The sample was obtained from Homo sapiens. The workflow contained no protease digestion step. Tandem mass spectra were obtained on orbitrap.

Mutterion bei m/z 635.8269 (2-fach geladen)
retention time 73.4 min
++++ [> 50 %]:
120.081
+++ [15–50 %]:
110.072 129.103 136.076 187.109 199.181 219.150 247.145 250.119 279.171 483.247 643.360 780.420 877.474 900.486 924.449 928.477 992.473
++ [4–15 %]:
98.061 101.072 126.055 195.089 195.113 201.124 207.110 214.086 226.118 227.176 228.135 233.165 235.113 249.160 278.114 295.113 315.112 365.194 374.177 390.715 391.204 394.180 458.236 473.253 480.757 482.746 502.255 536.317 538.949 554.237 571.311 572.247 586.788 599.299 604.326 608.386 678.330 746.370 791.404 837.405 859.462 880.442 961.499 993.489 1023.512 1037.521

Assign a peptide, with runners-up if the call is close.
VFM(ox)PHGLGHFL
Certainty: confident, 99%

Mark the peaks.
110.072 [imm(H)]; 120.081 [imm(F)]; 195.089 [internal HG]; 219.150 [a2]; 228.135 [internal GLG]; 247.145 [b2]; 279.171 [y2]; 295.113 [internal FM(ox)]; 365.194 [internal HGLG]; 390.715 [y7 2+]; 394.180 [b3]; 473.253 [y4]; 643.360 [y6]; 780.420 [y7]; 837.405 [b8-H2O]; 877.474 [y8]; 928.477 [b9-CH4SO]; 992.473 [b9]

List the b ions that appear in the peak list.
b2, b3 and b9.

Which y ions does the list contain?
y2, y4, y6, y7 and y8.

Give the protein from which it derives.
Xaa-Pro dipeptidase (PEPD, P12955), residues 362 to 372.

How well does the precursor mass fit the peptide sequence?
With a calculated m/z of 635.8237, the error comes to +5.0 ppm.